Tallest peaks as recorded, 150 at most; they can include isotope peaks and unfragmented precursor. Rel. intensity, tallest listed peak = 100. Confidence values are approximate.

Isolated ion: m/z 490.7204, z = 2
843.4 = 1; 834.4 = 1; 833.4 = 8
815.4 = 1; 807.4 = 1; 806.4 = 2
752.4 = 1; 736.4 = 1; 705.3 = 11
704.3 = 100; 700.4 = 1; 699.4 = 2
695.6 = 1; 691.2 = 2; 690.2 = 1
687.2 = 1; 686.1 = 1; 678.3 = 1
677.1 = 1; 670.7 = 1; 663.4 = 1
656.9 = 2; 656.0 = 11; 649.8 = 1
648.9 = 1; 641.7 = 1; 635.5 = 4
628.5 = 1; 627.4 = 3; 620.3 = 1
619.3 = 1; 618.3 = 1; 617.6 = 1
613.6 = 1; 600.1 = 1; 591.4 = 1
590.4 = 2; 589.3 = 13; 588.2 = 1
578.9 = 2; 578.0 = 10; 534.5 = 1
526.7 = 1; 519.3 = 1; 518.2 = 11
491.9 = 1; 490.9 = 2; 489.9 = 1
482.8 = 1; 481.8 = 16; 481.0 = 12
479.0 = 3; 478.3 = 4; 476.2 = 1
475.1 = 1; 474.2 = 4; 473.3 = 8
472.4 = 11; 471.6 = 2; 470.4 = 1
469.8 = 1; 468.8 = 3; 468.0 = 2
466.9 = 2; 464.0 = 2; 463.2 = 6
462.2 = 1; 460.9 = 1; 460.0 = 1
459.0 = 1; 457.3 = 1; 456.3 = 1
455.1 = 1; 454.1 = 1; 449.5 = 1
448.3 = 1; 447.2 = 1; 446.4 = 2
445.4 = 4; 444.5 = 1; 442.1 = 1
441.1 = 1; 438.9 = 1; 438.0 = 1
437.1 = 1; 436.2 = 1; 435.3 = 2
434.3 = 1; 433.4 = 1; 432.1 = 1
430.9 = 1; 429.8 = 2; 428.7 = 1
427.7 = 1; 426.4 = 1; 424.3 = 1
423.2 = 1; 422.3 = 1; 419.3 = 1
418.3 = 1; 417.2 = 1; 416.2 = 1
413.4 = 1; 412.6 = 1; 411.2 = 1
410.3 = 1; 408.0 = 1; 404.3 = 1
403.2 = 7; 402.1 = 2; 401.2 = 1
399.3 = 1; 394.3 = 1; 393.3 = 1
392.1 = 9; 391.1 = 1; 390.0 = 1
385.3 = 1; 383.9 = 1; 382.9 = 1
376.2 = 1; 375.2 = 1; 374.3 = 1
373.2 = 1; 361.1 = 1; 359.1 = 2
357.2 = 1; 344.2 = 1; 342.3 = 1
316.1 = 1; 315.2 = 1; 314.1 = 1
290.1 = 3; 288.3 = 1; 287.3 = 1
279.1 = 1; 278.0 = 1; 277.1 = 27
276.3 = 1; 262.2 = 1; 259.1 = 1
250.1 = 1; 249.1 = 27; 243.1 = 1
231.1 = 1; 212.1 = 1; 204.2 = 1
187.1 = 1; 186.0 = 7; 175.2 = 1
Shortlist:
* FEDADLDR [0.99]
Modified residues: none
Molecular formula: C41H61N11O17
Calculated monoisotopic mass: 979.4247 Da
Mass error: +1.6 ppm
Backbone bonds with an ion: 6 of 7
Measured neutral mass: 979.426 Da
Residues the ladder does not order: D7-R8
Marked peaks: a2 249.1, b2 277.1, y2 290.1, b3 392.1, b3 isotope 393.3, y3 403.2, y3 isotope 404.3, b4 463.2, b4 isotope 464.0, prec-18^2+ 481.8, y4 518.2, y4 isotope 519.3, y5 589.3, y5 isotope 590.4, b6 691.2, y6 704.3, y6 isotope 705.3, y7 833.4, y7 isotope 834.4

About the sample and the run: Species: Haloferax volcanii. Digest: trypsin. MS/MS on LTQ Orbitrap Velos, fragmentation by CID. Fragment masses are of low resolution, good to about 0.5 m/z.